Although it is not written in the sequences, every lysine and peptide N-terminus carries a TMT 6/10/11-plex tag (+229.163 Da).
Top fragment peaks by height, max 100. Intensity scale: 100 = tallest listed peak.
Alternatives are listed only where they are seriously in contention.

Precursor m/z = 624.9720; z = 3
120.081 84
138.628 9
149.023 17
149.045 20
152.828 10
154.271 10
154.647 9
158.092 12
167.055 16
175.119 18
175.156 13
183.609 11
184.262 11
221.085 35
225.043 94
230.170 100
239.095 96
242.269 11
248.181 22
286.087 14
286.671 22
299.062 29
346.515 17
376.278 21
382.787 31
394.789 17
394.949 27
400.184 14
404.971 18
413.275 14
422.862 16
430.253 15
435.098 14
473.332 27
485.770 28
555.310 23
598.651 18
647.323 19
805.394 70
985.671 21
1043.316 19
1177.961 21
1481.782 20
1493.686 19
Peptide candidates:
  GERPAFT[+79.9663]PQSGNFR 90%
PTMs: phosphorylation on T7
Share of listed intensity explained: 33%
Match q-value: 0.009
Order not fixed by the main ion series: G1-R3, P4-T7, P8-Q9, S10-F13
Labelled peaks:
120.08,Imm-F
158.09,y(1)-NH3+
175.12,y(1)+
230.17,tag ion
286.67,b(3)++
485.77,b(7)-H3PO4++
555.31,b(3)-NH3+
647.32,b(9)++
805.39,y(7)+

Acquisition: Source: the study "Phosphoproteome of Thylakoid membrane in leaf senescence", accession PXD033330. The sample was prepared from Arabidopsis thaliana. Conditions of this sample: material: leaf thylakoid membrane; extract: phosphopeptides (Fe3+-NTA IMAC enrichment); fraction: 03. For digestion, trypsin was used. The instrument in this experiment was Q Exactive.